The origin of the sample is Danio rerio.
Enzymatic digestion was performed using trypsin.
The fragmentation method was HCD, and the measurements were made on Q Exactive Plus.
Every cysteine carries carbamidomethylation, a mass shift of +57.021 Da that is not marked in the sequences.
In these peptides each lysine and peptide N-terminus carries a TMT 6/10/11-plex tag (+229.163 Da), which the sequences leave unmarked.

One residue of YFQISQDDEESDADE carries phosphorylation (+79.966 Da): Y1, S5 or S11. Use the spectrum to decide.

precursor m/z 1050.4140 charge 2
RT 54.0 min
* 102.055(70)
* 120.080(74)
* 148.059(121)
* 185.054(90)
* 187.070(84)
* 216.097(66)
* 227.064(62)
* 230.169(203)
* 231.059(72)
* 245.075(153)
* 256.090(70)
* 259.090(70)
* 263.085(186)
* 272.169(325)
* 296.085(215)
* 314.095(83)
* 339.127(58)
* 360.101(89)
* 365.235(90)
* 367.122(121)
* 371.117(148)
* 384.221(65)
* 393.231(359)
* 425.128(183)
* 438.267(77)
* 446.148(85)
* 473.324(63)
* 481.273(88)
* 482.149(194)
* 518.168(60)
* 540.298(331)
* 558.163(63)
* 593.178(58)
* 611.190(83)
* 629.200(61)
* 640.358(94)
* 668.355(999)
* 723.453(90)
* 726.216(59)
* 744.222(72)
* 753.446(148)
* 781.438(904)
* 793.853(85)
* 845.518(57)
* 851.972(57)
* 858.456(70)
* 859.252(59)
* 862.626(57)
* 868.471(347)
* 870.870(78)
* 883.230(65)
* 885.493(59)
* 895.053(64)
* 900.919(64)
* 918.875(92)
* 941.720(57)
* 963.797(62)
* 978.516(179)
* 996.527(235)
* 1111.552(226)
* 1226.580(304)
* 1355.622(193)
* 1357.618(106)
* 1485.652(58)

The site is S11, and the peptide is written YFQISQDDEES[Phospho]DADE. b5 at 868.471, b6 at 996.527 and b8 at 1226.580 can be matched with the modification on S11, but not with it on S5. The ions b1 at 393.231, b3 at 668.355 and b4 at 781.438 fit S11 and not Y1.

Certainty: 0.99
Matched peaks: 148.059 is y1 | 263.085 is y2 | 393.231 is b1 | 540.298 is b2 | 668.355 is b3 | 781.438 is b4 | 868.471 is b5 | 996.527 is b6 | 1111.552 is b7 | 1226.580 is b8 | 1355.622 is b9 | 245.075 is y2-18 | 518.168 is y5-98 | 978.516 is b6-18 | 365.235 is a1 | 640.358 is a3 | 753.446 is a4 | 187.070 is DA internal | 216.097 is SQ internal | 231.059 is DD internal | 259.090 is EE internal | 360.101 is DDE internal | 446.148 is SQDD internal | 102.055 is imm. E | 120.080 is imm. F | 230.169 is tag ion